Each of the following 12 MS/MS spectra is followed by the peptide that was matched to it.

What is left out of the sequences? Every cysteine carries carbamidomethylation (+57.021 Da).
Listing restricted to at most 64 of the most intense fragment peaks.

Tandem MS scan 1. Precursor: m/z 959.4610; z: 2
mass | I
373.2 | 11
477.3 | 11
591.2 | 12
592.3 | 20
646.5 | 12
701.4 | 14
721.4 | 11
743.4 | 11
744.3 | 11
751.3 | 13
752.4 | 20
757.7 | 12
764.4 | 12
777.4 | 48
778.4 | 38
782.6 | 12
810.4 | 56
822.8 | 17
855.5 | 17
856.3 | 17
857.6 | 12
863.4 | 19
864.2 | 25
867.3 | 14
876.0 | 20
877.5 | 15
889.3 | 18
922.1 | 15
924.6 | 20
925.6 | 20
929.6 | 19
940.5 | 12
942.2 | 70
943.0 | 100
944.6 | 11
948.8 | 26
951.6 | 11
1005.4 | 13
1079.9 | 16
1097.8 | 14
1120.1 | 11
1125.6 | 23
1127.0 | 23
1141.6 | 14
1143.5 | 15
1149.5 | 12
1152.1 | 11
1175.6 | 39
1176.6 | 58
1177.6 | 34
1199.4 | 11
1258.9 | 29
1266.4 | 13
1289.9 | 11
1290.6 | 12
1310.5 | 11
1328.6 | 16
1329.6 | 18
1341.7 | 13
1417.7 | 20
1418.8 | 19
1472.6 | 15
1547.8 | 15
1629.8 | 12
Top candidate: CLVEGAIGNQVWNDAGSK
Confidence: 90%
Other contenders: none
Precursor mass error: +1.2 ppm
Explained intensity: 13%
Matched peaks:
* 477.3 = y_5
* 591.2 = y_6
* 777.4 = y_7
* 1175.6 = y_11
* 373.2 = b_3
* 743.4 = b_7
* 1141.6 = b_11
* 1341.7 = y_13-H2O
* 782.6 = b_8-H2O

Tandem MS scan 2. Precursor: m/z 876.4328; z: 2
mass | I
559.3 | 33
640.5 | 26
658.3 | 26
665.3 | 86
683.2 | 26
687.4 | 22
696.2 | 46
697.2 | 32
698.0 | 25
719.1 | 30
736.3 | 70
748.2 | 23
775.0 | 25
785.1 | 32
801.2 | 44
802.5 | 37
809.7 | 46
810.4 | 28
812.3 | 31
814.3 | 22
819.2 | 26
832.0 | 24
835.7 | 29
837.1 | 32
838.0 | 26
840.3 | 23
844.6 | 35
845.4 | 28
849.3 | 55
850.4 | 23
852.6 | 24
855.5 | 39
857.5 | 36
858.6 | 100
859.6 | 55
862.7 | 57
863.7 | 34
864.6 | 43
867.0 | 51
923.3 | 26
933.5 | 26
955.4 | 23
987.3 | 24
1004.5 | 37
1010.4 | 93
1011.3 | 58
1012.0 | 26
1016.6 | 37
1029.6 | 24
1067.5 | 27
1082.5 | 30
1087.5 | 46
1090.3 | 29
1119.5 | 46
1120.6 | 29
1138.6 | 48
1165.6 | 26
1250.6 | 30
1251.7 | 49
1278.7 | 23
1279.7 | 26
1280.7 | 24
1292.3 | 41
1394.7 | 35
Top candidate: EELELAM(ox)ALAGCTSLK
Confidence: 99%
Other contenders: none
Precursor mass error: +1.7 ppm
Explained intensity: 20%
Matched peaks:
* 665.3 = y_6
* 736.3 = y_7
* 849.3 = y_8
* 1067.5 = y_10
* 1138.6 = y_11
* 1251.7 = y_12
* 1016.6 = b_9
* 1087.5 = b_10
* 814.3 = b_7-H2O
* 850.4 = y_8 isotope

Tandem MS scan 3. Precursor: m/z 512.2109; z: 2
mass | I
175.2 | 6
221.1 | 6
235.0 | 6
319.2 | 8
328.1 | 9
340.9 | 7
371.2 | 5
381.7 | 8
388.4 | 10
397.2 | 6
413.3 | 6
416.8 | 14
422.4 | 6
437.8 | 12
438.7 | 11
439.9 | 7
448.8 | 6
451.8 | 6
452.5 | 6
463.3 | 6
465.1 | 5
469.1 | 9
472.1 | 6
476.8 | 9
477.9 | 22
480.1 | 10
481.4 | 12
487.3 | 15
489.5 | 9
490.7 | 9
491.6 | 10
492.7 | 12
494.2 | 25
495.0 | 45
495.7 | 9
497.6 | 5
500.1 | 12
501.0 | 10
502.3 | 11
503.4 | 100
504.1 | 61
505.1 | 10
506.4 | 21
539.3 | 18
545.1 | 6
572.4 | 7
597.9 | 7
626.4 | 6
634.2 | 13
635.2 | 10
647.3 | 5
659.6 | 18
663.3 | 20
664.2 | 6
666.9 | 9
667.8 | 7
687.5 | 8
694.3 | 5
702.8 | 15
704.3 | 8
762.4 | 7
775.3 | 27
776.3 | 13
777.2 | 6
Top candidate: CTQEDSQR
Confidence: 95%
Other contenders: none
Precursor mass error: -1.4 ppm
Explained intensity: 26%
Matched peaks:
* 175.2 = y_1
* 762.4 = y_6
* 381.7 = y_6++
* 502.3 = b_4-NH3
* 704.3 = b_6-NH3
* 634.2 = y_5 or b_5
* 503.4 = parent-H2O++
* 504.1 = parent-NH3++

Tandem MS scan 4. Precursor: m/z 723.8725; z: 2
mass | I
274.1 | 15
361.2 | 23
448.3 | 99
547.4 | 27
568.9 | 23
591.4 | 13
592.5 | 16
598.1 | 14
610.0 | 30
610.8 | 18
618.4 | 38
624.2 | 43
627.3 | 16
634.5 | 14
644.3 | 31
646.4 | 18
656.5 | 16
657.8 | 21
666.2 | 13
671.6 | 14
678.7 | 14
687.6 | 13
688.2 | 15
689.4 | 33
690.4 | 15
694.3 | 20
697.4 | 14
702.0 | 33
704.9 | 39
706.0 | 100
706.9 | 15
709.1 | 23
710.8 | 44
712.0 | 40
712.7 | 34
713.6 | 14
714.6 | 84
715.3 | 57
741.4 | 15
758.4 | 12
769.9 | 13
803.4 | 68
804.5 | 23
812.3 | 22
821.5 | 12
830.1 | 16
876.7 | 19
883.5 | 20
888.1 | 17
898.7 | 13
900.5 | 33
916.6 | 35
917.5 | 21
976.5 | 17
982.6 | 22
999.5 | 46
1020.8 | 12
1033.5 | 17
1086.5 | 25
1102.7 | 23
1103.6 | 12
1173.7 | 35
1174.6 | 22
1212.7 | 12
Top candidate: SWADALNAAVSSVR
Confidence: 99%
Other contenders: none
Precursor mass error: +2.9 ppm
Explained intensity: 47%
Matched peaks:
* 361.2 = y_3
* 448.3 = y_4
* 547.4 = y_5
* 618.4 = y_6
* 689.4 = y_7
* 803.4 = y_8
* 916.6 = y_9
* 1102.7 = y_11
* 1173.7 = y_12
* 644.3 = b_6
* 758.4 = b_7
* 900.5 = b_9
* 999.5 = b_10
* 1086.5 = b_11
* 741.4 = b_7-NH3
* 812.3 = b_8-NH3
* 883.5 = b_9-NH3
* 982.6 = b_10-NH3
* 274.1 = b_2 or y_2
* 714.6 = parent-H2O++
* 690.4 = y_7 isotope
* 804.5 = y_8 isotope
* 917.5 = y_9 isotope
* 1103.6 = y_11 isotope
* 1174.6 = y_12 isotope

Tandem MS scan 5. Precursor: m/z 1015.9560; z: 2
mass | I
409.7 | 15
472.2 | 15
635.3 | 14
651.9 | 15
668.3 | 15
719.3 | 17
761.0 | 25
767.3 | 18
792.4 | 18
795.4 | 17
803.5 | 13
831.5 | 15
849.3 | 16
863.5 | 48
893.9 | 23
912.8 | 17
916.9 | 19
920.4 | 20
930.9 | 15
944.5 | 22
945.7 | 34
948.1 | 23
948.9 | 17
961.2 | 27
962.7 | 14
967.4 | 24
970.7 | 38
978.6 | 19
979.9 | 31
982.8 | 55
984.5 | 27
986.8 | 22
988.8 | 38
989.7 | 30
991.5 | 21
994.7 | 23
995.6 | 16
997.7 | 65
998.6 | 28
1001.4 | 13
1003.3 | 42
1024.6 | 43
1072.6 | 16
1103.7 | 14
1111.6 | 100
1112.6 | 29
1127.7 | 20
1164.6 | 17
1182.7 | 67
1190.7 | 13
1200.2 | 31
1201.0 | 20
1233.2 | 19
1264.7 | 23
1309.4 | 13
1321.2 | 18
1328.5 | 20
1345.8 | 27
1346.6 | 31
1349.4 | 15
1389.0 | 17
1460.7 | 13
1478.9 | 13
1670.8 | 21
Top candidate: MIYDYYASGAEDQYTLK
Confidence: 99%
Other contenders: none
Precursor mass error: -0.2 ppm
Explained intensity: 28%
Matched peaks:
* 767.3 = y_6
* 967.4 = y_8
* 1024.6 = y_9
* 1111.6 = y_10
* 1182.7 = y_11
* 1345.8 = y_12
* 849.3 = b_6
* 920.4 = b_7
* 1264.7 = b_11
* 1670.8 = b_14
* 1164.6 = y_11-H2O
* 668.3 = b_5-H2O
* 831.5 = b_6-H2O
* 1112.6 = y_10 isotope

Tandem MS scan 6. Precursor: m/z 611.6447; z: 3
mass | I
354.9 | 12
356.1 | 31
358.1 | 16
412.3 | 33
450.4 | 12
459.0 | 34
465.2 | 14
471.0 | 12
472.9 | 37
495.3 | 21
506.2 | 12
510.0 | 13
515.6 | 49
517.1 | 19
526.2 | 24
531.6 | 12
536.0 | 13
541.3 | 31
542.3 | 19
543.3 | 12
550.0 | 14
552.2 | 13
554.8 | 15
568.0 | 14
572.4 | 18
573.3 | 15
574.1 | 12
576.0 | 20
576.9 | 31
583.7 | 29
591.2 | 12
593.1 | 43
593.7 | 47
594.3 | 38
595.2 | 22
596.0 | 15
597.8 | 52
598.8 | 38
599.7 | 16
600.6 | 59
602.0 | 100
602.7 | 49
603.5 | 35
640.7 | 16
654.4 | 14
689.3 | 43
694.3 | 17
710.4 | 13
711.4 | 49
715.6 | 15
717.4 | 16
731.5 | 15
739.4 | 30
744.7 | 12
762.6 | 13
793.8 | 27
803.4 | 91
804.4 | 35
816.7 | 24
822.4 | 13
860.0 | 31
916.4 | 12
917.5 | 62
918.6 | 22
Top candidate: KATSDDLWINYNPPAK
Confidence: 90%
Other contenders: none
Precursor mass error: +1.0 ppm
Explained intensity: 28%
Matched peaks:
* 412.3 = y_4
* 526.2 = y_5
* 689.3 = y_6
* 803.4 = y_7
* 916.4 = y_8
* 459.0 = y_8++
* 731.5 = b_7
* 917.5 = b_8
* 515.6 = b_9++
* 654.4 = b_11++
* 711.4 = b_12++
* 804.4 = y_7 isotope
* 918.6 = b_8 isotope

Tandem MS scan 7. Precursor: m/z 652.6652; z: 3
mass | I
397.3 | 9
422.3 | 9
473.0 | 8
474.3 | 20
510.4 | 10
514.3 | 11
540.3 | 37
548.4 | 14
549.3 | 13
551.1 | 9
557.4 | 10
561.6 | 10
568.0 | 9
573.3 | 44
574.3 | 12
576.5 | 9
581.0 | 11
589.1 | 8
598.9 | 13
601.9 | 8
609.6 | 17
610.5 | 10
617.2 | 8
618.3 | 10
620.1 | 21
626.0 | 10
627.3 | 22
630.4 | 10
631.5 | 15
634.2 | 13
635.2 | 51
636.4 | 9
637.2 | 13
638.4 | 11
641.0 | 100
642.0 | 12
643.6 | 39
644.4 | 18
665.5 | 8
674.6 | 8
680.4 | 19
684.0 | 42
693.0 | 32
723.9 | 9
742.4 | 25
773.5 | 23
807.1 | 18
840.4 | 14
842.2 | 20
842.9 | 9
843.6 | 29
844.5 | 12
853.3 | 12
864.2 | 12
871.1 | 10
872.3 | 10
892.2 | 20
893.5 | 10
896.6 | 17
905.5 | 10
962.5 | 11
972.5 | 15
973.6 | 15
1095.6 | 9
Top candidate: ESGHSSGASAIEYAVLHLK
Confidence: 99%
Other contenders: none
Precursor mass error: -0.6 ppm
Explained intensity: 15%
Matched peaks:
* 397.3 = y_3
* 510.4 = y_4
* 680.4 = y_6
* 843.6 = y_7
* 972.5 = y_8
* 773.5 = y_15++
* 842.2 = y_16++
* 557.4 = b_12++
* 674.6 = b_14++
* 723.9 = b_15++
* 844.5 = y_7 isotope

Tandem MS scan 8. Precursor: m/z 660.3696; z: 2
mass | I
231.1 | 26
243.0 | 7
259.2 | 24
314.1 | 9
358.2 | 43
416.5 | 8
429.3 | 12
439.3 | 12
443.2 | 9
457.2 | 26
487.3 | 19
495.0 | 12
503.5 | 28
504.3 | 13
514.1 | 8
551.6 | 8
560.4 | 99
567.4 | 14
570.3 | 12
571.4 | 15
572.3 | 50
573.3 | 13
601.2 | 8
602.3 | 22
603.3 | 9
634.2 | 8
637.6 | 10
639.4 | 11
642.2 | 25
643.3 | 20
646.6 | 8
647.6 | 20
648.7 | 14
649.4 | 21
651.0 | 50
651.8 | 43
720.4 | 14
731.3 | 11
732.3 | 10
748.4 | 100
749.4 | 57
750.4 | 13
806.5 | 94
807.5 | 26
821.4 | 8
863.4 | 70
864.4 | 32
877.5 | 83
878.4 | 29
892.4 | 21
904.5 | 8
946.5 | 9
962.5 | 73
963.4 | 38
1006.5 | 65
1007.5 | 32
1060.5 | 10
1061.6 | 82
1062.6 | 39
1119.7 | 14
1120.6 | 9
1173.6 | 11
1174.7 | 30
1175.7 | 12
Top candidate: SLIEAGFDAIKR
Confidence: 99%
Other contenders: none
Precursor mass error: +0.1 ppm
Explained intensity: 40%
Matched peaks:
* 416.5 = y_3
* 487.3 = y_4
* 602.3 = y_5
* 749.4 = y_6
* 806.5 = y_7
* 877.5 = y_8
* 439.3 = y_8++
* 1006.5 = y_9
* 1119.7 = y_10
* 560.4 = y_10++
* 314.1 = b_3
* 443.2 = b_4
* 514.1 = b_5
* 571.4 = b_6
* 904.5 = b_9
* 731.3 = y_6-H2O
* 651.0 = parent-H2O++
* 603.3 = y_5 isotope
* 750.4 = y_6 isotope
* 807.5 = y_7 isotope
* 878.4 = y_8 isotope
* 1007.5 = y_9 isotope
* 1120.6 = y_10 isotope

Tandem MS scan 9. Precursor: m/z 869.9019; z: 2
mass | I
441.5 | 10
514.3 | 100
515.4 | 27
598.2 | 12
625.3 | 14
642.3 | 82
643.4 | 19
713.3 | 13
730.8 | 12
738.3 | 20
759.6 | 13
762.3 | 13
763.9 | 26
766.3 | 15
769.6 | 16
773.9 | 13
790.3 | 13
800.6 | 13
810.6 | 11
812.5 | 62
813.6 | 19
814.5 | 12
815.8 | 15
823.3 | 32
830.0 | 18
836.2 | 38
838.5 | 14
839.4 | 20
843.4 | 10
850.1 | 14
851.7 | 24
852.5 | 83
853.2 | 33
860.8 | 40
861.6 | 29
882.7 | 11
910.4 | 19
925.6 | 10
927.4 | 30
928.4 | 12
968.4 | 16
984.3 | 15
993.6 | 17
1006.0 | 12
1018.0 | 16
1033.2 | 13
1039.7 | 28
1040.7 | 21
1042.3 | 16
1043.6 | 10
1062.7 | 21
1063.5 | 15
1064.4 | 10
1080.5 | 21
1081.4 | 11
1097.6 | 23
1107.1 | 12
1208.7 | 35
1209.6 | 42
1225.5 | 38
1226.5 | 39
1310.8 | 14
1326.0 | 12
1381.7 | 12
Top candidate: YDNCFNLGIQPQNR
Confidence: 99%
Other contenders: none
Precursor mass error: -0.0 ppm
Explained intensity: 41%
Matched peaks:
* 514.3 = y_4
* 642.3 = y_5
* 812.5 = y_7
* 925.6 = y_8
* 1039.7 = y_9
* 927.4 = b_7
* 984.3 = b_8
* 1097.6 = b_9
* 1225.5 = b_10
* 625.3 = y_5-NH3
* 910.4 = b_7-NH3
* 1080.5 = b_9-NH3
* 860.8 = parent-H2O++
* 515.4 = y_4 isotope
* 643.4 = y_5 isotope
* 813.6 = y_7 isotope
* 928.4 = b_7 isotope
* 1040.7 = y_9 isotope
* 1081.4 = b_9-NH3 isotope

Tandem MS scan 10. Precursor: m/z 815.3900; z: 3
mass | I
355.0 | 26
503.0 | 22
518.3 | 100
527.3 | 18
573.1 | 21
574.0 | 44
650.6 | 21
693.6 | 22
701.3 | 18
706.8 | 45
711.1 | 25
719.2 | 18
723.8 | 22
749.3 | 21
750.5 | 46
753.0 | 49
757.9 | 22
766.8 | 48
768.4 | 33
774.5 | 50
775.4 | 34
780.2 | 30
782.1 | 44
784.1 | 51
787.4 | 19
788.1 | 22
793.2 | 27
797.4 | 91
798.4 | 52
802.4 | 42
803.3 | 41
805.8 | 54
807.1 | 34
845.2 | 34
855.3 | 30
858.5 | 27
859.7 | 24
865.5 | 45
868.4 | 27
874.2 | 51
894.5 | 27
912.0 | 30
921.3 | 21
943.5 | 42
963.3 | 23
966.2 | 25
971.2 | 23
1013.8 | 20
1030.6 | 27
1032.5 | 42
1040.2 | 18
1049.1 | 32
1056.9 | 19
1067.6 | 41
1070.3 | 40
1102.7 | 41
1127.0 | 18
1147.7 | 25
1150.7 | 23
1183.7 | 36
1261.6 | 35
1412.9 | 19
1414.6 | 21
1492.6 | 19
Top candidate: KAQVEGAEAWLNDPNAGM(ox)EEIR
Confidence: 90%
Other contenders: none
Precursor mass error: +1.8 ppm
Explained intensity: 12%
Matched peaks:
* 750.5 = y_6
* 1032.5 = y_9
* 1147.7 = y_10
* 1261.6 = y_11
* 1183.7 = b_11
* 1412.9 = b_13
* 706.8 = b_13++

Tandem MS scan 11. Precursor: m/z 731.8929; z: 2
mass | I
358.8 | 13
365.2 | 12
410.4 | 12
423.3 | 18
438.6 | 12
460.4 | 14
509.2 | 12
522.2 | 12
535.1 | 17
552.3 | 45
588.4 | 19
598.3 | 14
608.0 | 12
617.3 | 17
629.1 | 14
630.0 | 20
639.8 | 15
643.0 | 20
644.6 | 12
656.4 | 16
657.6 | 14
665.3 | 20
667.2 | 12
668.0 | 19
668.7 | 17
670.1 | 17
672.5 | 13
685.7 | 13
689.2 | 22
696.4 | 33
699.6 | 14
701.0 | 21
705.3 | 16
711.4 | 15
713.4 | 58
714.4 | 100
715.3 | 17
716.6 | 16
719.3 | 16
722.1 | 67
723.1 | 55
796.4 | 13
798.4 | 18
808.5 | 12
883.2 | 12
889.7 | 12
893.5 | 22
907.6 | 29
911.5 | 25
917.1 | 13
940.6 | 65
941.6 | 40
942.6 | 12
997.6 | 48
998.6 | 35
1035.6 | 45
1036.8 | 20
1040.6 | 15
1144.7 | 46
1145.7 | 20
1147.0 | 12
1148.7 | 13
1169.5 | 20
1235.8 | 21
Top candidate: GAVSIQELLEEFK
Confidence: 99%
Other contenders: none
Precursor mass error: -0.2 ppm
Explained intensity: 22%
Matched peaks:
* 423.3 = y_3
* 552.3 = y_4
* 665.3 = y_5
* 907.6 = y_7
* 1035.6 = y_8
* 1148.7 = y_9
* 1235.8 = y_10
* 668.0 = y_11++
* 798.4 = b_8
* 911.5 = b_9
* 1040.6 = b_10
* 1169.5 = b_11
* 410.4 = b_5-H2O
* 893.5 = b_9-H2O

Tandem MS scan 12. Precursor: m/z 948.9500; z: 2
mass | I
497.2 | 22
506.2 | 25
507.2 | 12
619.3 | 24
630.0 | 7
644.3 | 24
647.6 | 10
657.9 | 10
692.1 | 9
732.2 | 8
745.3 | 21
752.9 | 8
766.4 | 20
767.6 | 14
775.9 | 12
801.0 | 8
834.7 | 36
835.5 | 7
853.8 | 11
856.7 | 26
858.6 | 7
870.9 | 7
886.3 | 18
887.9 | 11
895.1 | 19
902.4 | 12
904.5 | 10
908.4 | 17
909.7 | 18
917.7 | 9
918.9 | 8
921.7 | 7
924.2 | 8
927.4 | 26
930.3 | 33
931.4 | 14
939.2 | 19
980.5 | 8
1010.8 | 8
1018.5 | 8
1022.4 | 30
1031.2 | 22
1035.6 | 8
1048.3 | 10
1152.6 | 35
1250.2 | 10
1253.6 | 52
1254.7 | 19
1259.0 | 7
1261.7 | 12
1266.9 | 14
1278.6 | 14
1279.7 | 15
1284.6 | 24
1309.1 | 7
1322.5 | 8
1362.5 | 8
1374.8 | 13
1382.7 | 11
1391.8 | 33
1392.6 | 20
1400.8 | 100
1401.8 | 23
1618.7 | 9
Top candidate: GGDPAVFTGDTLFIGGCGR
Confidence: 99%
Other contenders: none
Precursor mass error: +1.0 ppm
Explained intensity: 44%
Matched peaks:
* 506.2 = y_5
* 619.3 = y_6
* 766.4 = y_7
* 980.5 = y_9
* 1152.6 = y_11
* 1253.6 = y_12
* 1400.8 = y_13
* 834.7 = y_16++
* 497.2 = b_6
* 644.3 = b_7
* 745.3 = b_8
* 1018.5 = b_11
* 1278.6 = b_13
* 1391.8 = b_14
* 1254.7 = y_12 isotope
* 1392.6 = b_14 isotope
* 1401.8 = y_13 isotope

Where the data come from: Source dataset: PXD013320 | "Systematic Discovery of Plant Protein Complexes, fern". Biological source: Ceratopteris richardii. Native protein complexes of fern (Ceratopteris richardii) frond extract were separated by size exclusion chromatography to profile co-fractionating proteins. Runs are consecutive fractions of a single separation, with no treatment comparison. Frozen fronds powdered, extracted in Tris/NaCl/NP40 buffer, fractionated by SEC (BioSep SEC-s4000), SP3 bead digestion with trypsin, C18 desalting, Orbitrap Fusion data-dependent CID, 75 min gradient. Digested with trypsin. Source instrument: Orbitrap Fusion. Low-resolution MS/MS; allow 0.5 m/z on fragment masses.